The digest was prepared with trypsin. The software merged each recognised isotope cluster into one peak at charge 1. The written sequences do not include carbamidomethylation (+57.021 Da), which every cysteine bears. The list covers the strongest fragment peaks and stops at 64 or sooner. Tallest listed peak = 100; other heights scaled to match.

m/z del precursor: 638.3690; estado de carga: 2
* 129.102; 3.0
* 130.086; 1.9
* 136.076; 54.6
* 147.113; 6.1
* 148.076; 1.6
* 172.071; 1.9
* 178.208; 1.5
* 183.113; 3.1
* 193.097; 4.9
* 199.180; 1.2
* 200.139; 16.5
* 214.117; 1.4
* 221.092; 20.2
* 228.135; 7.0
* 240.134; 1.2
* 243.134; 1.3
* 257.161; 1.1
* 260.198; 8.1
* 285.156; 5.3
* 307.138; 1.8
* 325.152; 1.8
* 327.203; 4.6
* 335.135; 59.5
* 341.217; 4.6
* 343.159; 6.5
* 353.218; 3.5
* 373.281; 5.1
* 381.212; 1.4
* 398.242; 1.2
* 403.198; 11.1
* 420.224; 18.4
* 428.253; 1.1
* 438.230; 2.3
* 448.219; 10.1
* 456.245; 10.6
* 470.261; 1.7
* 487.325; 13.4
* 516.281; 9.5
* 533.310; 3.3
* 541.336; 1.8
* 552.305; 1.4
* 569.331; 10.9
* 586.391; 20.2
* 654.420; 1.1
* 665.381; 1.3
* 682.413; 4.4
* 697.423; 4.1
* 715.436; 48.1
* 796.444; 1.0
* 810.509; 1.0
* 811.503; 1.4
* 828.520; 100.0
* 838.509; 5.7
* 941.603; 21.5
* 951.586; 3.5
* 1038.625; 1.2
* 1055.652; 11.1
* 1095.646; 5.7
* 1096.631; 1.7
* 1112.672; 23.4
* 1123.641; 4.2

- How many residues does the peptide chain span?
  A total of 11 residues.

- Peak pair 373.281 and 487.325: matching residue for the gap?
  The distance between the peaks is 114.044, which fits the residue mass of asparagine (N), 114.043.

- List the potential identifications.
  YGNILEVNLLK
Certainty: 99%

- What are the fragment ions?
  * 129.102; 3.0 y1-H2O
* 130.086; 1.9 y1-NH3
* 136.076; 54.6 Imm-Y
* 147.113; 6.1 y1
* 148.076; 1.6 none
* 172.071; 1.9 GN internal
* 178.208; 1.5 none
* 183.113; 3.1 none
* 193.097; 4.9 a2
* 199.180; 1.2 none
* 200.139; 16.5 NI-CO internal
* 214.117; 1.4 VN internal
* 221.092; 20.2 b2
* 228.135; 7.0 NI internal
* 240.134; 1.2 none
* 243.134; 1.3 LE internal
* 257.161; 1.1 none
* 260.198; 8.1 y2
* 285.156; 5.3 GNI internal
* 307.138; 1.8 a3
* 325.152; 1.8 EVN-H2O internal
* 327.203; 4.6 VNL internal
* 335.135; 59.5 b3
* 341.217; 4.6 NIL internal
* 343.159; 6.5 EVN internal
* 353.218; 3.5 none
* 373.281; 5.1 y3
* 381.212; 1.4 none
* 398.242; 1.2 GNIL internal
* 403.198; 11.1 none
* 420.224; 18.4 a4
* 428.253; 1.1 none
* 438.230; 2.3 none
* 448.219; 10.1 b4
* 456.245; 10.6 LEVN internal
* 470.261; 1.7 NILE internal
* 487.325; 13.4 y4
* 516.281; 9.5 none
* 533.310; 3.3 none
* 541.336; 1.8 none
* 552.305; 1.4 none
* 569.331; 10.9 none
* 586.391; 20.2 y5
* 654.420; 1.1 none
* 665.381; 1.3 none
* 682.413; 4.4 none
* 697.423; 4.1 y6-H2O
* 715.436; 48.1 y6
* 796.444; 1.0 none
* 810.509; 1.0 y7-H2O
* 811.503; 1.4 none
* 828.520; 100.0 y7
* 838.509; 5.7 none
* 941.603; 21.5 y8
* 951.586; 3.5 none
* 1038.625; 1.2 y9-NH3
* 1055.652; 11.1 y9
* 1095.646; 5.7 y10-NH3
* 1096.631; 1.7 none
* 1112.672; 23.4 y10
* 1123.641; 4.2 none

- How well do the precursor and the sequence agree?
  The error is 0.0 ppm, given a calculated m/z of 638.3690.